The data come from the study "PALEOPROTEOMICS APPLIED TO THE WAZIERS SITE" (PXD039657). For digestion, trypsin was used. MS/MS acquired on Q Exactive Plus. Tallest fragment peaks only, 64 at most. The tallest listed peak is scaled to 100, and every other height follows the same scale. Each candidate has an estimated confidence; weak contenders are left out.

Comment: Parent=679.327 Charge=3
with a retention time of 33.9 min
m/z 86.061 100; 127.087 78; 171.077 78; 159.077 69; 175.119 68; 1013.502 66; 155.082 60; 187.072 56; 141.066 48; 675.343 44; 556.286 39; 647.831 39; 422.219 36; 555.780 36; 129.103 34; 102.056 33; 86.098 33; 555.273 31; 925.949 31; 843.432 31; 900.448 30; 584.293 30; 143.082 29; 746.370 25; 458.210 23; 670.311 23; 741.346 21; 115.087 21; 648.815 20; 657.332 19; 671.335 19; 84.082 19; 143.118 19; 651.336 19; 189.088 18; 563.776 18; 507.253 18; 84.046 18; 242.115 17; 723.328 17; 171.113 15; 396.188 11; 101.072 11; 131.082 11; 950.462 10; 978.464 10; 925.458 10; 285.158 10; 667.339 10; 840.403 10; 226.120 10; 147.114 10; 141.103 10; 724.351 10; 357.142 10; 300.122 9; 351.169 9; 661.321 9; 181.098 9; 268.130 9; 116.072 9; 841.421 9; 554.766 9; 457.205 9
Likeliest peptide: GEP[+15.9949]GP[+15.9949]TGIQGPP[+15.9949]GPAGEEGKR - 75%
Precursor neutral mass: 2034.959 Da
Peak labels:
175.119: y1
675.343: y6
746.370: y7
843.432: y8
422.219: y8²⁺
900.448: y9
1013.502: y10
507.253: y10²⁺
555.780: y11²⁺
584.293: y12²⁺
925.458: y19²⁺
187.072: b2
300.122: b3
357.142: b4
741.346: b8
657.332: y6-H2O
723.328: b8-H2O
159.077: a2
226.120: int. GPA
268.130: int. GPP[+15.9949]
396.188: int. QGPP[+15.9949]
84.046: E-H2O immonium
84.082: K-NH3 immonium
86.098: L/I immonium
101.072: Q immonium
102.056: E immonium
556.286: y11²⁺ M+1